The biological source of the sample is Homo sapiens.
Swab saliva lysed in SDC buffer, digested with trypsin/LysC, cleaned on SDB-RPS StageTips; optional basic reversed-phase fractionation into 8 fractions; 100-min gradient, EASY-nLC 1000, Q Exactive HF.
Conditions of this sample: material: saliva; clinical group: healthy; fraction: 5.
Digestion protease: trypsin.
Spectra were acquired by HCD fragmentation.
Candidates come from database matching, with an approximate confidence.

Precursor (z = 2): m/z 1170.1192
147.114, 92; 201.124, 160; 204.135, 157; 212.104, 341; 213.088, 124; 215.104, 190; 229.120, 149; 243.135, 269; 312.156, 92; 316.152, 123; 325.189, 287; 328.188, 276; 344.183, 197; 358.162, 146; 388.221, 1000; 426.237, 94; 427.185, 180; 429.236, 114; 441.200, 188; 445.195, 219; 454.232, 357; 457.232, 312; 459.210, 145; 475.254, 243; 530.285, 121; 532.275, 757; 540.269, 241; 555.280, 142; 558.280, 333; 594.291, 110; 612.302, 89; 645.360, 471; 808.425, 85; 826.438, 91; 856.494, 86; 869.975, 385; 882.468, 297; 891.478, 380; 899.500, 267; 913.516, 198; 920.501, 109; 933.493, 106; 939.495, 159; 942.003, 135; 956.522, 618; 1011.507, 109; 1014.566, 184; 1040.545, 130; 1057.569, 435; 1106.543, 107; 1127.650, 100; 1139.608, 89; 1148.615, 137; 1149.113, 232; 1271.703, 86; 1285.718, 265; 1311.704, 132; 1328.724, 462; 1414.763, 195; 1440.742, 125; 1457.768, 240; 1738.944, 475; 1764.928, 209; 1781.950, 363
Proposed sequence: VDIETPNLEGTLTGPR(+0.98)LGSPSGK
How sure: 99%
Theoretical neutral mass: 2338.2016 Da
Precursor mass error: +9.5 ppm
Backbone bonds with an ion: 16 of 22
Species: Homo sapiens
Precursor neutral mass: 2338.224 Da
Stretches of unproven order: V1-D2, P6-L8, T11-L12, P15-R16, P20-S21
Annotation: 147.114 (y1 +K), 204.135 (y2 +G), 388.221 (y4 +PS), 475.254 (y5 +S), 532.275 (y6 +G), 645.360 (y7 +L), 899.500 (y9 +PR(+0.98)), 956.522 (y10 +G), 1057.569 (y11 +T), 1271.703 (y13 +TL), 1328.724 (y14 +G), 1457.768 (y15 +E), 1781.950 (y18 +PNL), 891.478 (y18²⁺), 942.003 (y19²⁺ +T), 215.104 (b2 +VD), 328.188 (b3 +I), 457.232 (b4 +E), 558.280 (b5 +T), 882.468 (b8 +PNL), 1011.507 (b9 +E), 1440.742 (b14), 939.495 (y10-NH3), 1040.545 (y11-NH3), 1311.704 (y14-NH3), 1764.928 (y18-NH3), 933.493 (y19-NH3²⁺), 540.269 (b5-H2O), 429.236 (a4), 530.285 (a5), 201.124 (int(DI-CO)), 212.104 (int(PN)), 229.120 (int(DI)), 243.135 (int(IE)), 325.189 (int(PNL)), 344.183 (int(IET)), 358.162 (int(DIE)), 426.237 (int(TPNL)), 454.232 (int(PNLE)), 459.210 (int(DIET)), 612.302 (int(PNLEGT))